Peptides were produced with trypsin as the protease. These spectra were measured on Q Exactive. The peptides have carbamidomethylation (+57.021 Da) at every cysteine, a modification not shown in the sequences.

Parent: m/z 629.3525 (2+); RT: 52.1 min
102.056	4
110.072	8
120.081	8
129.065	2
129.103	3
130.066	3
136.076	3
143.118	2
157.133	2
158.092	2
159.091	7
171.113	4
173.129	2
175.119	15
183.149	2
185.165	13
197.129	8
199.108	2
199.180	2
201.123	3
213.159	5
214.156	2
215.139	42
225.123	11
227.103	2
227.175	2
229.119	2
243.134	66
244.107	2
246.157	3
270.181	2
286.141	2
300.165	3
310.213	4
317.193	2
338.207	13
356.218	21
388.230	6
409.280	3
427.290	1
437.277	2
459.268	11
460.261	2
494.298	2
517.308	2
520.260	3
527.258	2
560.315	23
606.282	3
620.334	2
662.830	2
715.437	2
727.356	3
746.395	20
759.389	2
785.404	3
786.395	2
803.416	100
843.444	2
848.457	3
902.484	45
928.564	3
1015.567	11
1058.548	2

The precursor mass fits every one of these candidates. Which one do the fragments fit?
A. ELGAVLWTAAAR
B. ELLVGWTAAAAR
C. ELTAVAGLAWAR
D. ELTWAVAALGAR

Option B, ELLVGWTAAAAR.

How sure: 0.99
Assigned peaks:
102.056: a1
158.092: y1-NH3
159.091: immonium W
175.119: y1
185.165: internal-LV-CO
199.180: internal-LL-CO
213.159: internal-LV
215.139: a2
225.123: b2-H2O
227.175: internal-LL
243.134: b2
244.107: internal-GW
246.157: y2
270.181: internal-LVG
300.165: y3-NH3
317.193: y3
338.207: b3-H2O
356.218: b3
388.230: y4
437.277: b4-H2O
459.268: y5
494.298: b5-H2O
560.315: y6
746.395: y7
785.404: y8-H2O
786.395: y8-NH3
803.416: y8
902.484: y9
1015.567: y10